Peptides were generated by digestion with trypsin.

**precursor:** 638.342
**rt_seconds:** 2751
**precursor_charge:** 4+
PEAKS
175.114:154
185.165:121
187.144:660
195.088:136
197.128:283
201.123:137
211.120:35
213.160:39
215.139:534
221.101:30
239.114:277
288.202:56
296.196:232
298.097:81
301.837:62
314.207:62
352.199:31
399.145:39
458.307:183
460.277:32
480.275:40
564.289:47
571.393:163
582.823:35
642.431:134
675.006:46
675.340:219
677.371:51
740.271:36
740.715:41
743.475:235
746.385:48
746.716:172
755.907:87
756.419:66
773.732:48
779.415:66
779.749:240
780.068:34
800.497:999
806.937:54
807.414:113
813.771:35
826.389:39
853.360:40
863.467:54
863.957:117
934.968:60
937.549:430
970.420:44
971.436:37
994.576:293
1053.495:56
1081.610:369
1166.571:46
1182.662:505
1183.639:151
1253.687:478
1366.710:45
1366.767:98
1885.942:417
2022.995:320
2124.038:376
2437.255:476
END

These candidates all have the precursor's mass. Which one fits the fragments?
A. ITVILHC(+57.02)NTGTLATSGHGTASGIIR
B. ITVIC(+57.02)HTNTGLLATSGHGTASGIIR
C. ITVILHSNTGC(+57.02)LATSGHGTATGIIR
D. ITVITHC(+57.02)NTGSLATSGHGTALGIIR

ITVITHC(+57.02)NTGSLATSGHGTALGIIR, candidate D. Matched b and y ion counts: 8 for A, 10 for B, 8 for C and 24 for D.

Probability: 0.99
Fragment assignments:
y2: 288.202
y4: 458.307
y5: 571.393
y6: 642.431
y7: 743.475
y8: 800.497
y9: 937.549
y10: 994.576
y11: 1081.610
y12: 1182.662
y13: 1253.687
y14: 1366.767
y16 2+: 755.907
y18 2+: 863.467
y19: 1885.942
y20: 2022.995
y20 3+: 675.006
y21: 2124.038
y22 3+: 746.385
y23 3+: 779.415
y24: 2437.255
b2: 215.139
b3: 314.207
b16 2+: 807.414
y9-H2O 2+: 460.277
y12-H2O 2+: 582.823
y19-NH3 2+: 934.968
b2-H2O: 197.128
b3-H2O: 296.196
b11-H2O: 1166.571
a2: 187.144
VI-CO internal: 185.165
GH internal: 195.088
TV internal: 201.123
TH-CO internal: 211.120
VI internal: 213.160
TH-H2O internal: 221.101
TH internal: 239.114
HC(+57.02) internal: 298.097
ITH internal: 352.199
THC(+57.02) internal: 399.145